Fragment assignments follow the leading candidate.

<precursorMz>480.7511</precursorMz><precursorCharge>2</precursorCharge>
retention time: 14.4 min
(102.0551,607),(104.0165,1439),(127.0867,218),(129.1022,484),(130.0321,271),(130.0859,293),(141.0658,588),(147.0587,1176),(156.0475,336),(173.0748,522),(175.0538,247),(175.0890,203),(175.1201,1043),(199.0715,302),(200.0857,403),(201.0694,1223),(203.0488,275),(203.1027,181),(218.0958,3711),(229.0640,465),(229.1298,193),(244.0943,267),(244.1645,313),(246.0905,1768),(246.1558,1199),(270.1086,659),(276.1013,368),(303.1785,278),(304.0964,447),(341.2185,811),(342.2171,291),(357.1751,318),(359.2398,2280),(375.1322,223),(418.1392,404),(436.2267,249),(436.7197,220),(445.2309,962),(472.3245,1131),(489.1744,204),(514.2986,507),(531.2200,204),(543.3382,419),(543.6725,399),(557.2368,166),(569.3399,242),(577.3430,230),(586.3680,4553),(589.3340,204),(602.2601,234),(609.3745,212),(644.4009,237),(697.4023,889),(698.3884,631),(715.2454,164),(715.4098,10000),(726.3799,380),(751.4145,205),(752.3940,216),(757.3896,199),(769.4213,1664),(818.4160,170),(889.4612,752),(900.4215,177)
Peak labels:
175.1201	y1 +R
246.1558	y2 +A
359.2398	y3 +L
472.3245	y4 +I
586.3680	y5 +N
375.1322	b3 +QMD
489.1744	b4 +N
602.2601	b5 +I
229.1298	y2-NH3
342.2171	y3-NH3
569.3399	y5-NH3
341.2185	int NIL
Matches:
1. QMDNILAR (95%)
Monoisotopic mass: 959.4859 Da
Mass error: +1.9 ppm
Bond coverage: 5 of 7
From protein: DNA-binding protein (CXT95_01160, A0AAX0WRK6)
Location: 65-72

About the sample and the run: Organism(s): Akkermansia muciniphila ATCC BAA-835. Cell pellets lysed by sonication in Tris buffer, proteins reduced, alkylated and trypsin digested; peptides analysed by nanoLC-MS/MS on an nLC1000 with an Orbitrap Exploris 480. Sample details: strain: MucT (ATCC BAA-835); material: cells; medium: basal medium; treatment: vehicle control; time: 21 h. The protein sample was treated with trypsin for digestion. MS instrument: Orbitrap Exploris 480 | fragmentation: HCD.